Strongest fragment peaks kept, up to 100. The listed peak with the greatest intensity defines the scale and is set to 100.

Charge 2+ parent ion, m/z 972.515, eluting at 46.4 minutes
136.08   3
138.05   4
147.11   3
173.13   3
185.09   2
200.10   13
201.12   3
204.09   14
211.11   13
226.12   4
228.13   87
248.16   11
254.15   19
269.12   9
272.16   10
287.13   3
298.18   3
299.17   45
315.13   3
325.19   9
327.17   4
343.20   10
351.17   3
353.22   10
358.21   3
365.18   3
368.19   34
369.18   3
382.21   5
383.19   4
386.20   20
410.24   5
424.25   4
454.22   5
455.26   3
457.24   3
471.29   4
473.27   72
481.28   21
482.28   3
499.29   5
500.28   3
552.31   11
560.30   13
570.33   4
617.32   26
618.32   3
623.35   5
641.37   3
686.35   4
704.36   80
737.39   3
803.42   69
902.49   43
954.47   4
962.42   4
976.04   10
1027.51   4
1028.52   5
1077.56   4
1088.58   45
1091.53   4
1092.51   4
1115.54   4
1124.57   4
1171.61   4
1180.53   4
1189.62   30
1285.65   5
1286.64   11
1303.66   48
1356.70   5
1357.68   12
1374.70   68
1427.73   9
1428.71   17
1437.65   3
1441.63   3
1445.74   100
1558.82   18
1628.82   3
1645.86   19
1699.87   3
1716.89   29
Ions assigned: y1 (147.11); SI-CO internal (173.13); SP internal (185.09); QA internal (200.10); SI internal (201.12); b2-NH3 (211.11); PQ internal (226.12); b2 (228.13); y2 (248.16); ASI-H2O internal (254.15); QAS-H2O internal (269.12); ASI internal (272.16); QAS internal (287.13); b3 (299.17); PQT internal (327.17); ASIA internal (343.20); y3-H2O (358.21); b4-H2O (368.19); b4-NH3 (369.18); b4 (386.20); y4-H2O (455.26); a5 (471.29); y4 (473.27); b5-H2O (481.28); b5 (499.29); b6-H2O (552.31); y5 (560.30); b6 (570.33); y6 (617.32); b7-H2O (623.35); b7 (641.37); y7-H2O (686.35); y7 (704.36); y8 (803.42); y9 (902.49); y10 (1088.58); b11-NH3 (1124.57); y11-H2O (1171.61); y11 (1189.62); y12-H2O (1285.65); y12-NH3 (1286.64); y12 (1303.66); y13-H2O (1356.70); y13-NH3 (1357.68); y13 (1374.70); y14-H2O (1427.73); y14-NH3 (1428.71); y14 (1445.74); y15 (1558.82); y16-NH3 (1628.82); y16 (1645.86); y17-NH3 (1699.87); y17 (1716.89)
Peptide call: VQASIAANTWVVSGSPQTK
Reliability: 0.99
Lower-ranked matches: nothing close
Calculated mass: 1943.0112 Da
Matched intensity: 89%
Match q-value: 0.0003
Order taken from the database: V1-Q2, P16-Q17

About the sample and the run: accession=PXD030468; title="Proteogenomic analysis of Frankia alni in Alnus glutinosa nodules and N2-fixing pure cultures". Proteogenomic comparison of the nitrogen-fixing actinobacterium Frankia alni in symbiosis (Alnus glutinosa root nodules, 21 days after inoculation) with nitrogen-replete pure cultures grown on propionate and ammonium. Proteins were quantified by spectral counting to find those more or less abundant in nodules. Sample conditions: organism: Frankia alni; strain: ACN14a. Protease used: trypsin. Acquired on Q Exactive HF.